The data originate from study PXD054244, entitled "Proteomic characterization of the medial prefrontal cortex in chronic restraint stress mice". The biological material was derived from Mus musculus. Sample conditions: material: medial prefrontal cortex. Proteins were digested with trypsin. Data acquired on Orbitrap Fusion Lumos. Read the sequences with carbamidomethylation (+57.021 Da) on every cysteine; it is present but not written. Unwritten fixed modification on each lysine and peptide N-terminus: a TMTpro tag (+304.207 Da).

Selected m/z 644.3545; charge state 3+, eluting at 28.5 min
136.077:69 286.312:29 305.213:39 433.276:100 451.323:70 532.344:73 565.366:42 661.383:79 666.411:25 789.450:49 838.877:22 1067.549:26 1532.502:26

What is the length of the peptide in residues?
The peptide is 11 residues long.

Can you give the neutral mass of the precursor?
Result 1930.042 Da; calc: (m/z − 1.00728) × 3.

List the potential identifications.
QVEQYDPTTNK
Confidence in the match: 99%

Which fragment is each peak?
433.276 = b1 | 661.383 = b3 | 532.344 = b2 | 451.323 = y1 | 136.077 = imm. Y | 789.450 = b4 | 565.366 = y2 | 1067.549 = b6 | 666.411 = y3

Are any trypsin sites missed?
Missed sites: 0.